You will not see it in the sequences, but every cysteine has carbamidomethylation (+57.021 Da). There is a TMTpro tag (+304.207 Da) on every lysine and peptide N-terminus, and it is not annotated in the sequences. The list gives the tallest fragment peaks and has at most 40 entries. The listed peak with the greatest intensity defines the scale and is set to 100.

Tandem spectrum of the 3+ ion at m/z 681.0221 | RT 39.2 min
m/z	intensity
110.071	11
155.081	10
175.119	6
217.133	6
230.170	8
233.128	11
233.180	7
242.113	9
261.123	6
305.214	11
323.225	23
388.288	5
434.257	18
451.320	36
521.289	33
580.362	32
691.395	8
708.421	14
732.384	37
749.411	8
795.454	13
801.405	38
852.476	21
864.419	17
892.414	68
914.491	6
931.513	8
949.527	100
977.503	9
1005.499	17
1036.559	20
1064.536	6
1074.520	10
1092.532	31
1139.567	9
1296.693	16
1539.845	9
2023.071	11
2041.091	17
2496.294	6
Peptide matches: {"ESPGGCISPGSQEK": "99%"}
Monoisotopic mass: 2040.0443 Da
Precursor mass error: +0.1 ppm
Observed mass: 2040.044 Da
What each peak is:
155.081 PG internal
242.113 SPG internal
305.214 intact tag
434.257 b1
451.320 y1
521.289 b2
580.362 y2
691.395 y3-17
708.421 y3
732.384 b5
795.454 y4
852.476 y5
864.419 a6
892.414 b6
931.513 y6-18
949.527 y6
977.503 a7
1005.499 b7
1036.559 y7
1064.536 a8
1074.520 b8-18
1092.532 b8

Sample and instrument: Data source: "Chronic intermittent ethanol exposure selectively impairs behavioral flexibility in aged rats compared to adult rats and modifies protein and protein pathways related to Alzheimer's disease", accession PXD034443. The biological material was derived from Rattus norvegicus. Young adult (8 weeks) and aged (70 weeks) rats received ethanol or water by gavage every other day ten times, then were tested for spatial memory and behavioral flexibility. Hippocampal proteomes and phosphoproteomes were compared between ethanol- and water-treated rats within each age group using TMTpro multiplexing, with one plex per age group fractionated into many runs. The sample: material: hippocampus; time: aged (70 weeks old at start); tmt mix: ethanol gavage and water gavage rats; fraction: 18. The proteins underwent trypsin digestion. The mass spectrometer used for acquisition was Q Exactive HF.